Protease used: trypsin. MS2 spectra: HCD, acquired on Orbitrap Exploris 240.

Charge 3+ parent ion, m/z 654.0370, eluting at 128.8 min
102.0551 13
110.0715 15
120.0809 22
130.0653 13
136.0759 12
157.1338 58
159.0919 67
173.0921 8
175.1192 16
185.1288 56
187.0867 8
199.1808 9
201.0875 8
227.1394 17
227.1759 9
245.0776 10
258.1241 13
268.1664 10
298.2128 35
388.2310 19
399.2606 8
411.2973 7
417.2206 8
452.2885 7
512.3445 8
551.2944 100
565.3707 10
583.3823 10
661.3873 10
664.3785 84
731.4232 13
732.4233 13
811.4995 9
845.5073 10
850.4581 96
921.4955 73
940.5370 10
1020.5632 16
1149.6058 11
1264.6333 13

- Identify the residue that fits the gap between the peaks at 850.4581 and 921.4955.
  The step is 71.0374; alanine (A) has residue mass 71.0371 and matches it.

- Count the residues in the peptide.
  Peptide length = 17 residues.

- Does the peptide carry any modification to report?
  No modification to report.

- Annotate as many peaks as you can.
  551.29 (y4) | 850.46 (y6) | 664.38 (y5) | 921.50 (y7) | 159.09 (imm W) | 157.13 (a2) | 185.13 (b2) | 298.21 (b3) | 388.23 (y3) | 1020.56 (y8) | 175.12 (y1) | 258.12 (int(AW)) | 102.06 (imm E) | 1264.63 (y10) | 136.08 (imm Y) | 1149.61 (y9) | 583.38 (b6) | 940.54 (b9) | 565.37 (b6-H2O) | 245.08 (int(DE)) | 199.18 (int(II-CO)) | 227.18 (int(II)) | 811.50 (b8) | 512.34 (b5) | 399.26 (int(IITA)) | 173.09 (int(TA)) | 417.22 (y6-NH3(2+)) | 411.30 (b4)

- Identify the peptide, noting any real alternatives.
  AIIITALDEVAWLYNVR (99%)

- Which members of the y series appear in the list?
  y1, y3, y4, y5, y6, y7, y8, y9 and y10.

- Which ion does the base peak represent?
  m/z 551.2944, ion y4, the last 4 residues (YNVR), charge 1+.